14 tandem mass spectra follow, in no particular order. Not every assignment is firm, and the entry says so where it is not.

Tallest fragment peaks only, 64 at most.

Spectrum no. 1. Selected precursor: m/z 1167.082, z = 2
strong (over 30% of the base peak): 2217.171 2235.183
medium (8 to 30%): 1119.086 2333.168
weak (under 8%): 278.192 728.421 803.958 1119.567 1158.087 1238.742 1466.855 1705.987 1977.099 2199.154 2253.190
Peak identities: 278.192 y2, 728.421 y7, 1238.742 y12, 1466.855 y14, 803.958 y16-H3PO4++, 1705.987 y17-H3PO4, 1977.099 y20-H3PO4, 1158.087 prec-H2O++, 2333.168 prec
Peptide call: EEAAEVAS[Phospho]LDVANIISGSGR[Label:13C(6)]PR[Label:13C(6)]
Conf.: 0.90
Calculated monoisotopic mass: 2332.1463 Da | Explained intensity: 16% | Protein: HIRA-interacting protein 3 (HIRIP3, Q9BW71) | Species: Homo sapiens

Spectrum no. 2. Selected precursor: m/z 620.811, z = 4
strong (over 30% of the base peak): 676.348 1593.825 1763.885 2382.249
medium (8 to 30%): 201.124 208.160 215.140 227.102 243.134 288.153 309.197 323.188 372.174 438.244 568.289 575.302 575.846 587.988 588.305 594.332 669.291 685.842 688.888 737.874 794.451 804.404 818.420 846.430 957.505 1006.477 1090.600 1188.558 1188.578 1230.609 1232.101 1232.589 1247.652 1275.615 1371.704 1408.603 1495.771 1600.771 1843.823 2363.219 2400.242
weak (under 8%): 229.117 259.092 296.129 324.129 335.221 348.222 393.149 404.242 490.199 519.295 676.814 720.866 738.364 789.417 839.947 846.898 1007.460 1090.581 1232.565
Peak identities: 309.197 y2, 438.244 y3, 575.302 y4, 288.153 y4++, 676.348 y5, 789.417 y6, 1006.477 y8, 1232.589 y10, 568.289 b9++, 737.874 b12++, 348.222 b6-H3PO4++, 519.295 b9-H3PO4++, 575.846 b10-H3PO4++, 688.888 b12-H3PO4++, 1593.825 b14-H3PO4
Peptide call: IR[Label:13C(6)]STR[Label:13C(6)]S[Phospho]VENLPEC[Carbamidomethyl]GITHEQR[Label:13C(6)]
Conf.: 0.50
Alternatives: IR[Label:13C(6)]S[Phospho]TR[Label:13C(6)]SVENLPEC[Carbamidomethyl]GITHEQR[Label:13C(6)], 0.25; IR[Label:13C(6)]ST[Phospho]R[Label:13C(6)]SVENLPEC[Carbamidomethyl]GITHEQR[Label:13C(6)], 0.15
These differ only in where the modification sits.
Protein: Phosphatidylinositol 4-kinase beta (PI4KB, Q9UBF8) | Species: Homo sapiens

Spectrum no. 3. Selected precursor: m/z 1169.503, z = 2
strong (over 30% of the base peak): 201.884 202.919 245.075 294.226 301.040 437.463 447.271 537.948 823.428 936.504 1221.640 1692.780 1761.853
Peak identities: 294.226 y2, 823.428 y7, 936.504 y8, 1221.640 y11, 1761.853 y16-H3PO4
Peptide call: LS[Phospho]PTPS[Phospho]MQDGLDLPSETDLR[Label:13C(6)]
Conf.: 0.55
Alternatives: LSPT[Phospho]PS[Phospho]MQDGLDLPSETDLR[Label:13C(6)], 0.30; LS[Phospho]PT[Phospho]PSMQDGLDLPSETDLR[Label:13C(6)], 0.05
These differ only in where the modification sits.
Protein: Cyclin-L1 (CCNL1, Q9UK58) | Species: Homo sapiens

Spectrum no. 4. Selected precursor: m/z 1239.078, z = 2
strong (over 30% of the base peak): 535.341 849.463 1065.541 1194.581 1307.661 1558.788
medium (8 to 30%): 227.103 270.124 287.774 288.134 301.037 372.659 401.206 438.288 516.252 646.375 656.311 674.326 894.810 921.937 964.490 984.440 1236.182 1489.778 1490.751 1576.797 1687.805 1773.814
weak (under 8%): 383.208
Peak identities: none
Peptide call: no reliable match

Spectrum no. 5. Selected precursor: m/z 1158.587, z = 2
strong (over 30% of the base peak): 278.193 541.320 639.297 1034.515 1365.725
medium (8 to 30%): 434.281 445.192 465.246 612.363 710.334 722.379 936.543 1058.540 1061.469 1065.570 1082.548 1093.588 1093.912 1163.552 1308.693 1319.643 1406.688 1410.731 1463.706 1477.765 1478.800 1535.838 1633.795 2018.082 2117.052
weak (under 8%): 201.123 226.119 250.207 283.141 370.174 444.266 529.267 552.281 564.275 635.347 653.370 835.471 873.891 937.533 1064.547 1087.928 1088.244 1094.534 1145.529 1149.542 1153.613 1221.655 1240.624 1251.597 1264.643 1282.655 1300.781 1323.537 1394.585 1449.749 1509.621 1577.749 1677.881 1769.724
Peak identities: none
Peptide call: no peptide assigned

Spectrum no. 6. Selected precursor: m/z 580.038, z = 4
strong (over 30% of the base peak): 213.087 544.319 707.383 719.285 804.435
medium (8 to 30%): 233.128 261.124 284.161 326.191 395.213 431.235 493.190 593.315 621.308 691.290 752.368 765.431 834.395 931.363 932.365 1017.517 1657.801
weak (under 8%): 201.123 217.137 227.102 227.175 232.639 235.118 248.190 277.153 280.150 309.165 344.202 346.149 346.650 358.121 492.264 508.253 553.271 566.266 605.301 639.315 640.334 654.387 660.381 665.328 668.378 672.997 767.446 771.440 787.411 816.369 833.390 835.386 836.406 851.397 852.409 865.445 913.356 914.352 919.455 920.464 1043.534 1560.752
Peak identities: 248.190 y2, 566.266 y4, 665.328 y5, 752.368 y6, 865.445 y7, 1560.752 y14, 1657.801 y15, 553.271 y15+++, 654.387 y6-H3PO4, 284.161 b3-H2O
Peptide call: TSLIMNPHASTNGQLSVHT[Phospho]PK[Label:2H(4)]
Conf.: 0.90
Calculated monoisotopic mass: 2316.1235 Da | Explained intensity: 8% | Protein: Forkhead box protein P1 (FOXP1, Q9H334) | Species: Homo sapiens

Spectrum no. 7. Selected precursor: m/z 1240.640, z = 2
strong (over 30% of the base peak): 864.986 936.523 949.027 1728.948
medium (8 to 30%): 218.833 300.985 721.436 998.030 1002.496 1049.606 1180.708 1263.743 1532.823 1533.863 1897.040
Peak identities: 721.436 y6, 936.523 y8, 1049.606 y9, 1263.743 y11, 998.030 y18++, 1532.823 y14-H3PO4, 1728.948 y16-H3PO4, 864.986 y16-H3PO4++, 1897.040 y18-H3PO4, 949.027 y18-H3PO4++
Peptide call: VLGSEPAPVS[Phospho]AETLLSQAVEQLR[Label:13C(6)]
Conf.: 0.85
Calculated monoisotopic mass: 2479.2667 Da | Explained intensity: 81% | Protein: Pleckstrin homology domain-containing family O member 2 (PLEKHO2, Q8TD55) | Species: Homo sapiens

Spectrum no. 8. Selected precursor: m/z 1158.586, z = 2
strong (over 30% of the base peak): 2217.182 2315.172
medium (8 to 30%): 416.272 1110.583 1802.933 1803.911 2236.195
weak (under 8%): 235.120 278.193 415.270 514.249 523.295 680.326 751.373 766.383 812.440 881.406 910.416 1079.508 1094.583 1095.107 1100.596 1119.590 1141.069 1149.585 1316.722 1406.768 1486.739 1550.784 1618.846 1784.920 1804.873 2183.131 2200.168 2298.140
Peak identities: 278.193 y2, 523.295 y5, 766.383 y7, 881.406 y8, 1406.768 y13, 1618.846 y15, 1802.933 y17, 514.249 b4, 910.416 b8, 1784.920 y17-H2O, 416.272 b4-H3PO4, 680.326 b6-H2O, 812.440 b8-H3PO4, 1149.585 prec-H2O++
Peptide call: GR[Label:13C(6)]LT[Phospho]PSPDIIVLSDNEASSPR[Label:13C(6)]
Conf.: 0.90
Calculated monoisotopic mass: 2315.1561 Da | Explained intensity: 28% | Protein: Transcriptional repressor p66-beta (GATAD2B, Q8WXI9) | Species: Homo sapiens

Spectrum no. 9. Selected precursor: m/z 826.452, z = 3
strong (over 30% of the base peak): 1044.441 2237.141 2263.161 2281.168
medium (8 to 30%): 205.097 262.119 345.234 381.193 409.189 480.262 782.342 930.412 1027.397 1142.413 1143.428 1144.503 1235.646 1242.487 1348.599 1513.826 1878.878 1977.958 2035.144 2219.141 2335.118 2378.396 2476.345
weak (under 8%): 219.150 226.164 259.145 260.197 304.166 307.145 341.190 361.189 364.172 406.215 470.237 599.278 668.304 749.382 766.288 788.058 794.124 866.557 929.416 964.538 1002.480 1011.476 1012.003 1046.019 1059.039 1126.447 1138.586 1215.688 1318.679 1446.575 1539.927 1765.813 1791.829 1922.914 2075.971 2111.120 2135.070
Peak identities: none
Peptide call: unidentified

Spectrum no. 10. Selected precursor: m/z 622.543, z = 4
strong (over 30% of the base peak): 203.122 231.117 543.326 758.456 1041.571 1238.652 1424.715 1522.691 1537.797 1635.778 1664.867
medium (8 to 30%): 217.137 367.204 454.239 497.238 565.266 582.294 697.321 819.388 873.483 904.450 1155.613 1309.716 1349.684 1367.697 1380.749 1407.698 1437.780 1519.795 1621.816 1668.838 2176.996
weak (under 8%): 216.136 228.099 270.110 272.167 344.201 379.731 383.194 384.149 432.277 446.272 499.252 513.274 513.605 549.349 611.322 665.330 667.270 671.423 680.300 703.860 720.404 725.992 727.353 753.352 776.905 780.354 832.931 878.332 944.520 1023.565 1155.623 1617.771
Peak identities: 367.204 y3, 454.239 y4, 582.294 y5, 697.321 y6, 1309.716 b12, 1380.749 b13, 1437.780 b14, 776.905 b15++, 565.266 y5-NH3, 680.300 y6-NH3, 1621.816 b16-H3PO4, 904.450 b18-H3PO4++
Peptide call: VGLLNHR[Label:13C(6)]PVAMDAGDS[Phospho]ADQSGER[Label:13C(6)]
Conf.: 0.90
Calculated monoisotopic mass: 2486.1412 Da | Explained intensity: 15% | Protein: Calcineurin-binding protein cabin-1 (CABIN1, Q9Y6J0) | Species: Homo sapiens

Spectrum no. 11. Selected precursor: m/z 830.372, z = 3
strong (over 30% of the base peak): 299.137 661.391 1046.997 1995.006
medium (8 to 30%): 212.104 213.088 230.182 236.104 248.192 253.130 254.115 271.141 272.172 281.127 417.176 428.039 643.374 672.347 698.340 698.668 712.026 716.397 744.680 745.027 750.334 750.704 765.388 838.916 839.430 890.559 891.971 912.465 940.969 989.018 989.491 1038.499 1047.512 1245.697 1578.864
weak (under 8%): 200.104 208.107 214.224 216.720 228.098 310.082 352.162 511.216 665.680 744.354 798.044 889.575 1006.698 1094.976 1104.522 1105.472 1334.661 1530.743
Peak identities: 248.192 y2, 661.391 y7, 890.559 y9, 672.347 y13++, 765.388 y14++, 838.916 y15++, 912.465 y16++, 940.969 y17++, 310.082 b3, 230.182 y2-H2O, 643.374 y7-H2O, 716.397 y14-H3PO4++, 1578.864 y15-H3PO4, 891.971 y17-H3PO4++, 1038.499 y19-NH3++, 212.104 b3-H3PO4, 299.137 b4-H3PO4, 511.216 b6-H3PO4, 213.088 internal PD, 417.176 internal PDGF
Peptide call: AAS[Phospho]SPDGFFWTQGS[Phospho]PK[Label:2H(4)]PGTASPK[Label:2H(4)]
Conf.: 0.50
Alternatives: AASS[Phospho]PDGFFWTQGS[Phospho]PK[Label:2H(4)]PGTASPK[Label:2H(4)], 0.20; AAS[Phospho]SPDGFFWT[Phospho]QGSPK[Label:2H(4)]PGTASPK[Label:2H(4)], 0.15; AASS[Phospho]PDGFFWT[Phospho]QGSPK[Label:2H(4)]PGTASPK[Label:2H(4)], 0.05
These differ only in where the modification sits.
Protein: Inactive tyrosine-protein kinase PRAG1 (PRAG1, Q86YV5) | Species: Homo sapiens

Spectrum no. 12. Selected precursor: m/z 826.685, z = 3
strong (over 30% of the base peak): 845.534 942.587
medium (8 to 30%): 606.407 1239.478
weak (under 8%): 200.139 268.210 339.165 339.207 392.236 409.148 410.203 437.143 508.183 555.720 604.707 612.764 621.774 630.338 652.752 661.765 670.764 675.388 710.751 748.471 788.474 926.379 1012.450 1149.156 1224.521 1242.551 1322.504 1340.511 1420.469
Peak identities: 1012.450 y8, 1224.521 y10, 612.764 y10++, 555.720 y9-NH3++
Peptide call: WC[Carbamidomethyl]AWAGR[Label:13C(6)]GDMGPDMELPSHS[Phospho]K[Label:2H(4)]
Conf.: 0.15
Alternatives: WC[Carbamidomethyl]AWAGR[Label:13C(6)]GDMGPDMELPS[Phospho]HSK[Label:2H(4)], 0.10
These differ only in where the modification sits.

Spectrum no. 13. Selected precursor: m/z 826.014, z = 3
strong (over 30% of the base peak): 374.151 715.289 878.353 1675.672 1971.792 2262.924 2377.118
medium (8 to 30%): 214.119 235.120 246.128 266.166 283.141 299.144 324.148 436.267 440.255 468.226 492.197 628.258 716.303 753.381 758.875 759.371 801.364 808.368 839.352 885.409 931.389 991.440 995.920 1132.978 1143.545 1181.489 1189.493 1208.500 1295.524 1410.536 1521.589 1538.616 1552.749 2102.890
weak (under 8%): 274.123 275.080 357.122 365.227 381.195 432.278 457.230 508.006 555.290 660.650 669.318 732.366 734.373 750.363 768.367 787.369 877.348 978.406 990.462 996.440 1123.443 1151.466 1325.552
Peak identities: 266.166 y2, 381.195 y3, 468.226 y4, 628.258 y5, 715.289 y6, 878.353 y7, 991.440 y8, 1151.466 y9, 1208.500 y10, 1295.524 y11, 1410.536 y12, 1538.616 y13, 1675.672 y14, 931.389 y15++, 2102.890 y17, 2262.924 y18, 214.119 b2, 374.151 b3, 1521.589 y13-NH3, 1971.792 y16-H2O, 1123.443 y18-NH3++, 357.122 b3-NH3, 995.920 b16-H2O++, 246.128 internal C[Carbamidomethyl]I-CO, 274.123 internal C[Carbamidomethyl]I, 275.080 internal NC[Carbamidomethyl], 324.148 internal WH
Peptide call: VNC[Carbamidomethyl]IQWHQDSGC[Carbamidomethyl]LYSC[Carbamidomethyl]SDDK[Label:2H(4)]
Conf.: 0.99
Calculated monoisotopic mass: 2475.0191 Da | Explained intensity: 57% | Protein: WD repeat-containing protein 43 (WDR43, Q15061) | Species: Homo sapiens

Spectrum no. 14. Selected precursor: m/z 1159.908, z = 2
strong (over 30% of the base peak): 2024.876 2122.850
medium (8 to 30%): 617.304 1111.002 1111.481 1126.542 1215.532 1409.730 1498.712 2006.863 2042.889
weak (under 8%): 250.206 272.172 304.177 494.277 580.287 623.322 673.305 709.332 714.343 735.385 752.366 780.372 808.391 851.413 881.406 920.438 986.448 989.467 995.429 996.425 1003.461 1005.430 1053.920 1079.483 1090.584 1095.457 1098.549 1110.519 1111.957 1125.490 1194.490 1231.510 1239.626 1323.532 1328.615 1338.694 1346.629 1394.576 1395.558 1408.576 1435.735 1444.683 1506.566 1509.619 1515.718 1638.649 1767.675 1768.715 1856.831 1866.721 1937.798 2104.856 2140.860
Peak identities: 580.287 y5, 709.332 y6, 304.177 b2, 617.304 b5, 780.372 b6, 851.413 b7, 920.438 b8-H3PO4
Peptide call: RFPTDYAS[Phospho]T[Phospho]S[Phospho]EDEFGSNR
Conf.: 0.85
Calculated monoisotopic mass: 2317.7967 Da | Explained intensity: 7% | Protein: Centrosomal protein of 170 kDa (CEP170, Q5SW79) | Species: Homo sapiens

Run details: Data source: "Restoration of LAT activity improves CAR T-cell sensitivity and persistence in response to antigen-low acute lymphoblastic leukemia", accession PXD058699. The biological material was derived from Homo sapiens. Proteins were cut into peptides with trypsin. What were the spectra measured on? Q Exactive HF-X. Multiply charged fragments may be listed at their singly charged m/z, since the data were charge-deconvoluted.